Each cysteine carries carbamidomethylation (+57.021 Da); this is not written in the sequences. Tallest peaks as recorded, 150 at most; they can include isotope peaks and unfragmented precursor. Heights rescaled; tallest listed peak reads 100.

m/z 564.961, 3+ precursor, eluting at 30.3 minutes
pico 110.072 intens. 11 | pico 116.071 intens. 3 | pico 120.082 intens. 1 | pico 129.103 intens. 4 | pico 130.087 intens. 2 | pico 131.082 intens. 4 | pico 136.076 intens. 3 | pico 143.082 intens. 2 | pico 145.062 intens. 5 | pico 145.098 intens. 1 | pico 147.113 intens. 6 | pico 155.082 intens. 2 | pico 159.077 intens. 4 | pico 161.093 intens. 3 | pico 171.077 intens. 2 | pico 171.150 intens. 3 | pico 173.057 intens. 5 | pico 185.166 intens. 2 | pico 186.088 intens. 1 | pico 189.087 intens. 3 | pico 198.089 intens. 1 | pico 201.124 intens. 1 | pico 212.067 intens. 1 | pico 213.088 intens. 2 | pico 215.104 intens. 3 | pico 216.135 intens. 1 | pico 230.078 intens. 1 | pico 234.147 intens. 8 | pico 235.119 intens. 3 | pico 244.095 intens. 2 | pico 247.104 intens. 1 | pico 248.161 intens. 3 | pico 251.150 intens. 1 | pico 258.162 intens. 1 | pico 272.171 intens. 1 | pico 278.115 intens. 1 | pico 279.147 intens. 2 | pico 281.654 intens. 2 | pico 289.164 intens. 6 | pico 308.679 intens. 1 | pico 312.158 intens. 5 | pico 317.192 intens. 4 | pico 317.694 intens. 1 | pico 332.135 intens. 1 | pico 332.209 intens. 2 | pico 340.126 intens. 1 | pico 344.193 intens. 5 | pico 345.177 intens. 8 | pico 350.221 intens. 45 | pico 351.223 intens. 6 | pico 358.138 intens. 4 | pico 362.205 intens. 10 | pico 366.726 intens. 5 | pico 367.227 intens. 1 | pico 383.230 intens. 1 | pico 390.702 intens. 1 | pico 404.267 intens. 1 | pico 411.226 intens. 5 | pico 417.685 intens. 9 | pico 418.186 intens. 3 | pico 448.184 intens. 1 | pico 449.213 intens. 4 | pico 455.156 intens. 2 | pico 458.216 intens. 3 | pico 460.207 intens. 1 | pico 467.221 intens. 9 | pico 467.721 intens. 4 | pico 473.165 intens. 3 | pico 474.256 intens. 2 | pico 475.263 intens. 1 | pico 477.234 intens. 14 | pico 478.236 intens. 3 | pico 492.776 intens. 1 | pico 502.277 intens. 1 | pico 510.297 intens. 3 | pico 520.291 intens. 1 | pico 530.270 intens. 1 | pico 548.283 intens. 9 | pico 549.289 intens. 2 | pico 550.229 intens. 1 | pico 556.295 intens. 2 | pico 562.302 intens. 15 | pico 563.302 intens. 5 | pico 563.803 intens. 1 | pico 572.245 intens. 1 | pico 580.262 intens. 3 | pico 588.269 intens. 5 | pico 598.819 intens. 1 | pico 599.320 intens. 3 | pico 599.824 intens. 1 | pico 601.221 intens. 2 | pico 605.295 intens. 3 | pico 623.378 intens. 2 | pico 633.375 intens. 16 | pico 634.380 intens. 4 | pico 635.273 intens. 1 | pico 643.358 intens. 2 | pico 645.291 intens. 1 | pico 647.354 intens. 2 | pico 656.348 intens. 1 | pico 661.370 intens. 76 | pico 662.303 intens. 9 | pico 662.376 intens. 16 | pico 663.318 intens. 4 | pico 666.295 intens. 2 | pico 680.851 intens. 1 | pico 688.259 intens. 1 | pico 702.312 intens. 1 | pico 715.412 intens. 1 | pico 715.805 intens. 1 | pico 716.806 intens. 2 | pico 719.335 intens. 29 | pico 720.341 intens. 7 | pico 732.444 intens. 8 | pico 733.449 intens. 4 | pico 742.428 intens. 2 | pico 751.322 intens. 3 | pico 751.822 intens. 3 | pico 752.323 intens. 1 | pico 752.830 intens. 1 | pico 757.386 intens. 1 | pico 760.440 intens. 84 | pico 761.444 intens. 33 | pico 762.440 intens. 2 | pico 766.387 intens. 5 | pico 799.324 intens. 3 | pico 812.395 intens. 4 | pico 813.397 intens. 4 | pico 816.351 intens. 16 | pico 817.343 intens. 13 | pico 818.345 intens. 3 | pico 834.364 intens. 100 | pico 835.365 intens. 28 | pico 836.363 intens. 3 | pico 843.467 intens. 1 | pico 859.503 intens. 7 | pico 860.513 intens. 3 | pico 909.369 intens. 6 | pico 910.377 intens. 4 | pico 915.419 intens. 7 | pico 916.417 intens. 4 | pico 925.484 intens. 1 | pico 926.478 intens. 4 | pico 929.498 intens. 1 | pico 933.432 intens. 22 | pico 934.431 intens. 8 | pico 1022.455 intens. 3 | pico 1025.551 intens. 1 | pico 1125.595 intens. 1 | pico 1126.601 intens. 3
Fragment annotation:
147.113 → y1
234.147 → y2
362.205 → y3
477.234 → y4
605.295 → y5
719.335 → y7
834.364 → y8
417.685 → y8^2+
933.432 → y9
467.221 → y9^2+
350.221 → b3
562.302 → b5
281.654 → b5^2+
661.370 → b6
760.440 → b7
859.503 → b8
129.103 → y1-H2O
130.087 → y1-NH3
216.135 → y2-H2O
344.193 → y3-H2O
345.177 → y3-NH3
460.207 → y4-NH3
588.269 → y5-NH3
645.291 → y6-NH3
702.312 → y7-NH3
816.351 → y8-H2O
817.343 → y8-NH3
915.419 → y9-H2O
458.216 → y9-H2O^2+
663.318 → y13-H2O^2+
332.209 → b3-H2O
643.358 → b6-H2O
742.428 → b7-H2O
185.166 → a2
633.375 → a6
732.444 → a7
145.062 → int(N[Deamidated]G-CO)
173.057 → int(N[Deamidated]G)
186.088 → int(GQ)
213.088 → int(PD)
215.104 → int(DV)
230.078 → int(N[Deamidated]GG)
235.119 → int(HP)
244.095 → int(QD)
251.150 → int(IH)
312.158 → int(PDV)
358.138 → int(N[Deamidated]GGQ)
411.226 → int(PDVV)
449.213 → int(HPDV)
510.297 → int(PDVVV)
110.072 → imm H
351.223 → b3 iso1
418.186 → y8^2+ iso1
467.721 → y9^2+ iso1
478.236 → y4 iso1
563.302 → b5 iso1
634.380 → a6 iso1
662.376 → b6 iso1
720.341 → y7 iso1
733.449 → a7 iso1
761.444 → b7 iso1
818.345 → y8-NH3 iso1
835.365 → y8 iso1
836.363 → y8 iso2
860.513 → b8 iso1
916.417 → y9-H2O iso1
934.431 → y9 iso1
Hits: {"VIHPDVVVN[Deamidated]GGQDQSK": 0.99}
Modified residues: deamidation on N9
Formula: C72H117N21O26
Backbone bonds with an ion: 11 of 15
Species: Homo sapiens
Order not fixed by the main ion series: V1-H3, P4-D5

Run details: Sample from Homo sapiens. Acquired with HCD fragmentation.